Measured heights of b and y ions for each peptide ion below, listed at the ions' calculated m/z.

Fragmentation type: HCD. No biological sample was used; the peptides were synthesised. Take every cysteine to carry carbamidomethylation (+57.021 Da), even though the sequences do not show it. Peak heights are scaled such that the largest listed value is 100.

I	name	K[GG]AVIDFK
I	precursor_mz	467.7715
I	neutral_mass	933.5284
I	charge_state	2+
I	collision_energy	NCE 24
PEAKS
147.113|15 y1
294.181|100 y2
314.182|14 b2
409.208|16 y3
413.251|20 b3
522.292|18 y4
526.335|10 b4
621.361|30 y5
641.362|64 b5
692.398|15 y6
788.430|8 b6

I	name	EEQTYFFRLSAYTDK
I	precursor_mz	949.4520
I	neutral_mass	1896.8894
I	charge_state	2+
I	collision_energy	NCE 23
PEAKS
147.113|51 y1
262.140|43 y2
363.187|59 y3
387.151|12 b3
526.251|35 y4
597.288|28 y5
651.262|14 b5
684.320|21 y6
756.380|12 y12++
797.404|23 y7
820.409|100 y13++
876.399|26 b14++
884.931|61 y14++
953.505|27 y8
1100.573|16 y9
1214.584|16 b9
1247.642|37 y10
1301.616|25 b10
1372.653|32 b11
1410.705|15 y11
1535.717|30 b12
1636.764|23 b13
1751.791|35 b14

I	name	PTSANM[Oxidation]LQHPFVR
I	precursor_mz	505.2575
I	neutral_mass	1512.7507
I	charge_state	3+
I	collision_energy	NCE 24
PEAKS
175.119|4 y1
199.108|26 b2
259.658|7 y4++
498.732|11 b9++
518.309|33 y4
579.298|11 y9++
614.816|11 y10++
655.367|19 y5
658.332|100 y11++
708.856|74 y12++
783.426|7 y6
896.510|4 y7

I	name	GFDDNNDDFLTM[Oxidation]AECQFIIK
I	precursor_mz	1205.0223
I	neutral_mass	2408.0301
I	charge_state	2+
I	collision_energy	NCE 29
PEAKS
147.113|21 y1
260.197|37 y2
320.124|6 b3
373.281|27 y3
435.151|4 b4
520.349|29 y4
549.194|4 b5
648.408|6 y5
778.264|7 b7
808.439|35 y6
893.291|6 b8
937.481|33 y7
1008.518|74 y8
1040.359|6 b9
1153.443|8 b10
1155.554|56 y9
1256.601|100 y10
1369.685|51 y11
1516.754|28 y12
1631.781|19 y13
1746.808|9 y14

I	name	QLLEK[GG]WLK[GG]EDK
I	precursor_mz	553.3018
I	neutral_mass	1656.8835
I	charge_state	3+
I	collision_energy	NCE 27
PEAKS
147.113|11 y1
242.150|6 b2
262.140|18 y2
317.164|5 y4++
355.234|2 b3
373.706|12 y5++
391.182|17 y3
456.751|1 b6++
466.745|10 y6++
484.277|2 b4
587.814|31 y7++
633.320|100 y4
652.336|23 y8++
708.878|54 y9++
726.414|2 b5
746.404|63 y5
756.396|2 b10++
765.420|10 y10++
912.494|1 b6
932.484|27 y6
1025.578|2 b7
1174.621|2 y7

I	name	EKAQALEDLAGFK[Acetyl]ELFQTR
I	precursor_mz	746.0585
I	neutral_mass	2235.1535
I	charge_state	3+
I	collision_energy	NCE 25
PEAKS
175.119|14 y1
258.145|3 b2
276.167|34 y2
329.182|2 b3
332.692|2 y5++
397.214|1 y6++
404.225|43 y3
443.219|6 b8++
457.241|4 b4
482.267|34 y7++
499.761|8 b9++
528.278|5 b5
535.280|6 b10++
551.294|89 y4
555.801|28 y8++
563.791|5 b11++
584.311|20 y9++
619.830|15 y10++
637.325|4 b12++
641.362|9 b6
664.378|59 y5
676.372|3 y11++
722.378|14 b13++
770.404|7 b7
786.899|20 b14++
793.420|100 y6
798.407|1 y13++
843.441|8 b15++
885.431|20 b8
916.975|3 b16++
963.526|48 y7
981.004|3 b17++
998.515|15 b9
1031.528|3 b18++
1069.552|22 b10
1110.594|12 y8
1126.574|18 b11
1167.616|34 y9
1238.653|10 y10
1273.642|12 b12
1443.748|2 b13
1572.790|1 b14

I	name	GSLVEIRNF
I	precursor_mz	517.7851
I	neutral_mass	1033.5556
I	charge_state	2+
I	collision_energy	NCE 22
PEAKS
145.061|3 b2
166.086|4 y1
258.145|21 b3
280.129|6 y2
357.213|24 b4
389.216|7 y6++
435.246|3 b8++
436.230|15 y3
445.758|18 y7++
486.256|10 b5
549.314|30 y4
599.340|3 b6
678.357|100 y5
755.441|9 b7
777.425|60 y6
869.484|5 b8
890.509|7 y7

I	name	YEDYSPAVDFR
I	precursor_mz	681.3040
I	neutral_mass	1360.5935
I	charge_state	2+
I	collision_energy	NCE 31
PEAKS
175.119|7 y1
293.113|41 b2
322.187|80 y2
352.690|7 y6++
396.206|2 y7++
408.140|56 b3
437.214|10 y3
536.283|4 y4
571.203|2 b4
607.320|7 y5
658.235|3 b5
704.373|100 y6
791.405|53 y7
954.468|28 y8
1069.495|59 y9
1198.537|8 y10

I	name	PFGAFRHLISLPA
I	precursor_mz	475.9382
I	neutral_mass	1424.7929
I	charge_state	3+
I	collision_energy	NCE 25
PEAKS
187.108|100 y2
245.128|4 b2
300.192|2 y3
302.150|1 b3
373.187|1 b4
407.211|5 b7++
463.753|23 b8++
520.295|24 b9++
563.811|68 b10++
620.353|29 b11++
813.415|2 b7
926.500|2 b8
1126.616|2 b10

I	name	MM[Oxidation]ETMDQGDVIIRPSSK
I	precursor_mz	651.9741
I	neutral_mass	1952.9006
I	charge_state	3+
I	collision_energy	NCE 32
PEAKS
147.113|18 y1
234.145|11 y2
279.083|70 b2
344.211|3 y6++
400.753|13 y7++
408.126|20 b3
418.230|50 y4
450.287|26 y8++
509.173|17 b4
536.311|9 y10++
574.331|64 y5
600.341|27 y11++
640.214|5 b5
657.854|46 y12++
687.415|100 y6
723.375|30 y13++
755.241|10 b6
773.898|44 y14++
800.499|87 y7
838.420|56 y15++
899.567|48 y8
911.937|16 y16++
1014.594|27 y9
1055.348|10 b9
1071.616|67 y10
1199.674|12 y11
1314.701|18 y12
1445.742|5 y13